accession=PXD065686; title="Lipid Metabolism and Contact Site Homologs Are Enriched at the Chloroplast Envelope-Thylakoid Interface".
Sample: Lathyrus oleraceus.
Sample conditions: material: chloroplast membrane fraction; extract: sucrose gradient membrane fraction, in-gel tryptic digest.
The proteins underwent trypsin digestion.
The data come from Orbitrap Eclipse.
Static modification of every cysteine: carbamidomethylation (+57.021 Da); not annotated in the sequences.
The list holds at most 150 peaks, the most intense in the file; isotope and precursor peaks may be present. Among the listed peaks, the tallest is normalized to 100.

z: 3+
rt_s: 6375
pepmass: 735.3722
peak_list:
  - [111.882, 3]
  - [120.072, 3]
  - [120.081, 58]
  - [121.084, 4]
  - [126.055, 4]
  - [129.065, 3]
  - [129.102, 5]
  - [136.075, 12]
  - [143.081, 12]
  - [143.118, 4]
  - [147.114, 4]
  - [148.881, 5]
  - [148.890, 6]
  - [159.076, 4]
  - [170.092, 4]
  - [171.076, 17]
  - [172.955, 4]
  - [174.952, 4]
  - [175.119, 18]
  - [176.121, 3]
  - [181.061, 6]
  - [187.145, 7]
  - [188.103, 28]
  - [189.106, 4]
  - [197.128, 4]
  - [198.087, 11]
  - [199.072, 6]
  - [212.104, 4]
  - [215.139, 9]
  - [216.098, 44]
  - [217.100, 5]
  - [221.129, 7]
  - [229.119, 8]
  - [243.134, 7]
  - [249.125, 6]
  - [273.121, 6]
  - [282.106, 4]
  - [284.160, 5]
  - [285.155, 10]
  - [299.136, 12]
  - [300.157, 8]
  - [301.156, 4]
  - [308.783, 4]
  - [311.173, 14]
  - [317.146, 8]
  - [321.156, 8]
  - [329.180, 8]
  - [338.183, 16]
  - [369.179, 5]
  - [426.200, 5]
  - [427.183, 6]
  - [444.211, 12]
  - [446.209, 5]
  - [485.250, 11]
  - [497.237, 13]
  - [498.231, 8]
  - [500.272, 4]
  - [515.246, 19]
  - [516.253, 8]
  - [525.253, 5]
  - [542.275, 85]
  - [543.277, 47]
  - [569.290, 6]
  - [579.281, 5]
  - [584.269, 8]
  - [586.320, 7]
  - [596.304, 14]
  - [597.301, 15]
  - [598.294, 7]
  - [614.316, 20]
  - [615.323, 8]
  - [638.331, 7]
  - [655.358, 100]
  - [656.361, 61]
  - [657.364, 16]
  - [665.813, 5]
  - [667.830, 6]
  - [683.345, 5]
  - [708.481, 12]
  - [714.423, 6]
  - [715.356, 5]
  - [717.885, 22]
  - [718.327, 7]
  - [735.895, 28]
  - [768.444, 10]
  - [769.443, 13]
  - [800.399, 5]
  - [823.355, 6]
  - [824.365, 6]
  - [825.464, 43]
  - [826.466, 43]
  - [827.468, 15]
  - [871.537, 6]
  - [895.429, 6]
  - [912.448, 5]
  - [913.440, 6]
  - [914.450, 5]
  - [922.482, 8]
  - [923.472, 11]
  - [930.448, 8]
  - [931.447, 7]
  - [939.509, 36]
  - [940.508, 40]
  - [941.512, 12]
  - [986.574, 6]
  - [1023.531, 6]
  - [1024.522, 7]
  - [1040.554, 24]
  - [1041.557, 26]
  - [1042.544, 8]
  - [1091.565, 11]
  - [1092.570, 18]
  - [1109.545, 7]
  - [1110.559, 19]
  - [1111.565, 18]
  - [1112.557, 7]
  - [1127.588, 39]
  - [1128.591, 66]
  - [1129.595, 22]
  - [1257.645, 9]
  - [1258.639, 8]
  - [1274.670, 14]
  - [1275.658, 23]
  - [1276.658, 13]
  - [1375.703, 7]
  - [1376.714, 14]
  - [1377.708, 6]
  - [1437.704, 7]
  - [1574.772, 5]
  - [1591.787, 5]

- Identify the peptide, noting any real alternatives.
  - NTLDAVSQTFSTNGILGFYR - confident

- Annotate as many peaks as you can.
  * 175.119 = y1 +R
* 338.183 = y2 +Y
* 485.250 = y3 +F
* 542.275 = y4 +G
* 655.358 = y5 +L
* 768.444 = y6 +I
* 825.464 = y7 +G
* 939.509 = y8 +N
* 1040.554 = y9 +T
* 1127.588 = y10 +S
* 1274.670 = y11 +F
* 1375.703 = y12 +T
* 216.098 = b2 +NT
* 329.180 = b3 +L
* 444.211 = b4 +D
* 515.246 = b5 +A
* 614.316 = b6 +V
* 930.448 = b9 +SQT
* 321.156 = y2-NH3
* 525.253 = y4-NH3
* 638.331 = y5-NH3
* 922.482 = y8-NH3
* 1023.531 = y9-NH3
* 1110.559 = y10-NH3
* 198.087 = b2-H2O
* 199.072 = b2-NH3
* 311.173 = b3-H2O
* 426.200 = b4-H2O
* 427.183 = b4-NH3
* 497.237 = b5-H2O
* 596.304 = b6-H2O
* 683.345 = b7-H2O
* 912.448 = b9-H2O
* 188.103 = a2
* 586.320 = a6
* 187.145 = int. TL-CO
* 197.128 = int. TL-H2O
* 215.139 = int. TL
* 221.129 = int. TF-CO
* 229.119 = int. LD
* 249.125 = int. TF
* 273.121 = int. TNG
* 285.155 = int. NGI
* 299.136 = int. SQT-H2O
* 300.157 = int. LDA
* 317.146 = int. SQT
* 120.081 = imm(F)
* 136.075 = imm(Y)
* 121.084 = imm(F) isotope
* 176.121 = y1 isotope
* 189.106 = a2 isotope
* 217.100 = b2 isotope
* 516.253 = b5 isotope
* 543.277 = y4 isotope
* 615.323 = b6 isotope
* 656.361 = y5 isotope
* 657.364 = y5 2nd isotope
* 826.466 = y7 isotope
* 827.468 = y7 2nd isotope
* 931.447 = b9 isotope
* 940.508 = y8 isotope
* 941.512 = y8 2nd isotope
* 1041.557 = y9 isotope
* 1111.565 = y10-NH3 isotope

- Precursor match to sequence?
  m/z calculated: 735.3709. Resulting error: +1.7 ppm.

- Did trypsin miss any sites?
  Missed cleavages: none.

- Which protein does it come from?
  Protein MITOFERRINLIKE 1 (KIW84_012746, A0A9D5BIA6, Pisum sativum), residues 118 to 137.

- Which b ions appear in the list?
  b2, b3, b4, b5, b6 and b9.